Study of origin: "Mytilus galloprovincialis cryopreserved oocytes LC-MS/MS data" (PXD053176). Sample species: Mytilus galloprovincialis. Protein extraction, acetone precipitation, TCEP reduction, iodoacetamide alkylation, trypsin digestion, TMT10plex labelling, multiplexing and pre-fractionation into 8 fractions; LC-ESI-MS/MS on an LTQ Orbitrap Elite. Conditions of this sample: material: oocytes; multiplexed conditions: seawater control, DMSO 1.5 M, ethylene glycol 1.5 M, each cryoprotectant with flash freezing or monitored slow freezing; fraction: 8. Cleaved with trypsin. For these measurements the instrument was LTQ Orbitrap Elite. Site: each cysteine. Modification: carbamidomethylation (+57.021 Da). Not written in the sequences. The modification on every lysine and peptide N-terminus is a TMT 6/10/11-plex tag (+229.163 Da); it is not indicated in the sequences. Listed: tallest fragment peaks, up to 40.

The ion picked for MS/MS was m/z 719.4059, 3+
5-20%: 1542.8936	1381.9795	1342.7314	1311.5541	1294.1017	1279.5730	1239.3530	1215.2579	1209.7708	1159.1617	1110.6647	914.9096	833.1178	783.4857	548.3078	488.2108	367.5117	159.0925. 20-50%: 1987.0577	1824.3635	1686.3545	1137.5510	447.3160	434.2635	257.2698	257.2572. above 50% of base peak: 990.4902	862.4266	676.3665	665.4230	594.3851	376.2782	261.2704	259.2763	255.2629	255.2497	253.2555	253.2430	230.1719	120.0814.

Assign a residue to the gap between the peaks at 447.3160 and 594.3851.
A gap of 147.0691 fits phenylalanine (F), residue mass 147.0684.

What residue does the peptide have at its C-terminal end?
Residue: lysine (K).

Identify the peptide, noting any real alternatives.
* FGNQADQFLGALAFAK, probability 0.99

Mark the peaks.
m/z 120.0814: F immonium
m/z 230.1719: intact tag
m/z 376.2782: y1
m/z 434.2635: b2
m/z 447.3160: y2
m/z 548.3078: b3
m/z 594.3851: y3
m/z 665.4230: y4
m/z 676.3665: b4
m/z 862.4266: b6
m/z 990.4902: b7
m/z 1137.5510: b8

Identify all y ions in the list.
y1, y2, y3 and y4.

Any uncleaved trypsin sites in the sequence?
Missed cleavages: none.